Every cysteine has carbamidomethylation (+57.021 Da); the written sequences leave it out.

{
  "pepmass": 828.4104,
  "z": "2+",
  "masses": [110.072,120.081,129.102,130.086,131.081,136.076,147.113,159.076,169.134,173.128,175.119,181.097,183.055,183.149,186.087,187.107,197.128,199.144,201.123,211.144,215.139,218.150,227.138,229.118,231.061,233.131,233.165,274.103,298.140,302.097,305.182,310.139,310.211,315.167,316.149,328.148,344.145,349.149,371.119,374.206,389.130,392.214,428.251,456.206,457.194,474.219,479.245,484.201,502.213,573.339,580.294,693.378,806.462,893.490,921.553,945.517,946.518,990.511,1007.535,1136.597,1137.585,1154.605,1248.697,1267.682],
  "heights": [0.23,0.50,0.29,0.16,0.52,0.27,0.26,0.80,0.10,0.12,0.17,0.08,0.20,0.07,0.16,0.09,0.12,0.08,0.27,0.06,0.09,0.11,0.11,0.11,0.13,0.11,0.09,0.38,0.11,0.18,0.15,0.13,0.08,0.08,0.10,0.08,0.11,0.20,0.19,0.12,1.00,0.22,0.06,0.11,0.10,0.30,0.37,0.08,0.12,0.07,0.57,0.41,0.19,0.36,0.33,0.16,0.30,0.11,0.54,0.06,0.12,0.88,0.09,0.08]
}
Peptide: SADDIFNSLLTSSSAK 0.99
Calculated mass: 1654.8050 Da
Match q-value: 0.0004
Order taken from the database: S1-A2
Interpreted peaks:
m/z 120.081: Imm-F
m/z 129.102: y1-H2O
m/z 130.086: y1-NH3
m/z 131.081: a2
m/z 147.113: y1
m/z 159.076: b2
m/z 197.128: int LT-H2O
m/z 201.123: y2-NH3
m/z 215.139: int LT
m/z 218.150: y2
m/z 229.118: int DI
m/z 231.061: int DD
m/z 274.103: b3
m/z 302.097: int ADD
m/z 305.182: y3
m/z 315.167: int NSL
m/z 344.145: int DDI
m/z 349.149: int FNS
m/z 371.119: b4-H2O
m/z 374.206: y4-H2O
m/z 389.130: b4
m/z 392.214: y4
m/z 428.251: int NSLL
m/z 474.219: a5
m/z 479.245: y5
m/z 484.201: b5-H2O
m/z 502.213: b5
m/z 580.294: y6
m/z 693.378: y7
m/z 806.462: y8
m/z 893.490: y9
m/z 990.511: y10-NH3
m/z 1007.535: y10
m/z 1136.597: y11-H2O
m/z 1137.585: y11-NH3
m/z 1154.605: y11
m/z 1267.682: y12

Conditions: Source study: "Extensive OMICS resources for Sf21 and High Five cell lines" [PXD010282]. Organisms in this study: Spodoptera frugiperda and Trichoplusia ni. Sample details: strain: Sf21; material: cells; extract: tryptic peptides, high pH reversed-phase prefractionated; method: MaxQuant Andromeda peak list, HCD FTMS. Proteins were proteolysed with trypsin. Fragment m/z values are singly charged equivalents where a charge could be assigned, and as recorded otherwise.